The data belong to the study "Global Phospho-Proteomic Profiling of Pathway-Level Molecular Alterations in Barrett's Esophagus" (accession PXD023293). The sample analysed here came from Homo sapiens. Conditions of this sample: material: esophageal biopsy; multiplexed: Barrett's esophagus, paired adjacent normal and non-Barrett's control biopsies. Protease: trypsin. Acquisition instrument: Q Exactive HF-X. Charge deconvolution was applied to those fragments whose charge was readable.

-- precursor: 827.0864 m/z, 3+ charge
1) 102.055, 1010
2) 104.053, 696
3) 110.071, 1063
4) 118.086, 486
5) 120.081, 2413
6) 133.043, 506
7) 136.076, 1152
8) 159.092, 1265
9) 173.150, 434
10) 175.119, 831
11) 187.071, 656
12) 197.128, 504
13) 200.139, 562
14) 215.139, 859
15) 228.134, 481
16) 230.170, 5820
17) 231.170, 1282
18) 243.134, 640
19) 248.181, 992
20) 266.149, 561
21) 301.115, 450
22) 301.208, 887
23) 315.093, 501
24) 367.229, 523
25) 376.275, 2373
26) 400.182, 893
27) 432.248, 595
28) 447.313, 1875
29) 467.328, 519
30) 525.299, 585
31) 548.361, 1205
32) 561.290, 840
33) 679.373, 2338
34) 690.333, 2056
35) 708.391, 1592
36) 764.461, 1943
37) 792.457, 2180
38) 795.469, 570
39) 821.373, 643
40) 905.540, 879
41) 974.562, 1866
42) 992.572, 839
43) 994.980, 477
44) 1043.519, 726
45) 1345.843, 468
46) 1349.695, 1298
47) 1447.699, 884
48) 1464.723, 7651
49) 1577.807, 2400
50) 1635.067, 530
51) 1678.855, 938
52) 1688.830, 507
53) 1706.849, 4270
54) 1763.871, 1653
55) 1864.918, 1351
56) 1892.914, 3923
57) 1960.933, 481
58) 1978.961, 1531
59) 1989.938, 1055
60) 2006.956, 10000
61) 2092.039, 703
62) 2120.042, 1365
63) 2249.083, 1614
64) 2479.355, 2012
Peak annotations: 118.086 -> y1; 231.170 -> y2; 301.208 -> b1; 432.248 -> b2; 561.290 -> b3; 690.333 -> b4; 821.373 -> b5; 1349.695 -> b8; 1464.723 -> b9; 1577.807 -> b10; 1706.849 -> b11; 1763.871 -> b12; 1892.914 -> b13; 2006.956 -> b14; 2120.042 -> b15; 2249.083 -> b16; 1447.699 -> b9-17; 1688.830 -> b11-18; 1989.938 -> b14-17; 994.980 -> b14-18(2+); 1678.855 -> a11; 1864.918 -> a13; 1978.961 -> a14; 2092.039 -> a15; 187.071 -> internal EG; 200.139 -> internal NI-28; 215.139 -> internal LE-28; 228.134 -> internal NI; 243.134 -> internal LE; 301.115 -> internal GEN; 102.055 -> Imm-E; 104.053 -> Imm-M; 230.170 -> whole tag
Peptide: (tmt)-AMEEMNGK(tmt)DLEGENIEIV
Confidence in the match: 0.99
Molecular formula: C99[13C]8H177N23[15N]2O37S2 | Calculated monoisotopic mass: 2478.2388 Da | Explained intensity: 63% | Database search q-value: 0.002 | Species: Homo sapiens | Observed mass: 2478.237 Da | Stretches of unproven order: N6-K8